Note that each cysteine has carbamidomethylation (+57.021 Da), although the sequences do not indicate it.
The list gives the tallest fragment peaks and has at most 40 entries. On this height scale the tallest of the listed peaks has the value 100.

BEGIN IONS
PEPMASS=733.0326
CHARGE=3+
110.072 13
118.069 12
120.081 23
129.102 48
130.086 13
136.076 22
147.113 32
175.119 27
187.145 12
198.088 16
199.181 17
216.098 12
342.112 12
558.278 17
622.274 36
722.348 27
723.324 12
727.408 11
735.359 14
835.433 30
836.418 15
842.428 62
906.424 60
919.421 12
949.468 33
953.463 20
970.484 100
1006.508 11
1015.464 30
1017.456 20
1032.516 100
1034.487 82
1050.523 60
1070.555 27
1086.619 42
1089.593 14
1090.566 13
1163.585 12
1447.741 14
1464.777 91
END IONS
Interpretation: LLGHN[Deamidated]GEINTIQGNLNWM[Oxidation]R (0.75); LLGHN[Deamidated]GEINTIQGNLNW[Oxidation]MR (0.15)
Localization is not certain.
Protein: glutamate synthase (ferredoxin) (LOC100827937, I1GRK9)
Protein's organism: Brachypodium distachyon
Observed mass: 2196.076 Da
Assignments (top candidate): 110.07 immonium H; 175.12 y1; 198.09 int(NT-H2O); 199.18 a2; 216.10 int(NT); 558.28 y4-CH4SO; 622.27 y4; 722.35 b7; 735.36 y5; 835.43 b8; 836.42 b16-H2O++; 842.43 y7-CH4SO; 906.42 y7; 949.47 b9; 970.48 y8-CH4SO; 1017.46 y8-NH3; 1032.52 b10-H2O; 1034.49 y8; 1050.52 b10; 1163.59 b11

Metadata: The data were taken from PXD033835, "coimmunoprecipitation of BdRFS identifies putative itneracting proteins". Organism of origin: Brachypodium distachyon. Recorded for this sample: material: leaf; health: healthy; extract: co-immunoprecipitation eluate, in-gel trypsin digest. Peptides were generated by digestion with trypsin. Spectra from Q Exactive HF. Multiply charged fragments may be listed at their singly charged m/z, since the data were charge-deconvoluted.